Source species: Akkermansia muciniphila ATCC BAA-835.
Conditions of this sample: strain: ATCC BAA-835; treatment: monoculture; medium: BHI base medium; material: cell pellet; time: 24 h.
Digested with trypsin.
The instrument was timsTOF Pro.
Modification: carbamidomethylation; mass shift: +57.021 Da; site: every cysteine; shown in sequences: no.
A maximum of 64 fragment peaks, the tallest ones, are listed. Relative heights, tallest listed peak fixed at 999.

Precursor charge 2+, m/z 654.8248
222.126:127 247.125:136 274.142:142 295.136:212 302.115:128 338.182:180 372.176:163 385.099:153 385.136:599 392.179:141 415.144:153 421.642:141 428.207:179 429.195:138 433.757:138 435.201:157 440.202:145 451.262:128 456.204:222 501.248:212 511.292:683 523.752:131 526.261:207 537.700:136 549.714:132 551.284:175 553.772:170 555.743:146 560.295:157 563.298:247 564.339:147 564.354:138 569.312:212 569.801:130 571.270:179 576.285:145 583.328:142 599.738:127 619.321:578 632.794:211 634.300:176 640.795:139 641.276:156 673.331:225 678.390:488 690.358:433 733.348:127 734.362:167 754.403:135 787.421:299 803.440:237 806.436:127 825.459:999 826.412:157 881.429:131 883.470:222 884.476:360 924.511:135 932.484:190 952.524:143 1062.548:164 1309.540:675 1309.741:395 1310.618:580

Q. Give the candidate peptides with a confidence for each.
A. GDDPVFNLIYR [high]

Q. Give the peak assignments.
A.
338.18 → y2
451.26 → y3
564.35 → y4
678.39 → y5
825.46 → y6
511.29 → y8^2
385.14 → b4
560.30 → y9-NH3^2
Looks chimeric with: TFEELAAIMER, 2+, precursor 655.33. Ions: y3 435.20, y5 619.32, y6 690.36, y7 803.44, y8 932.48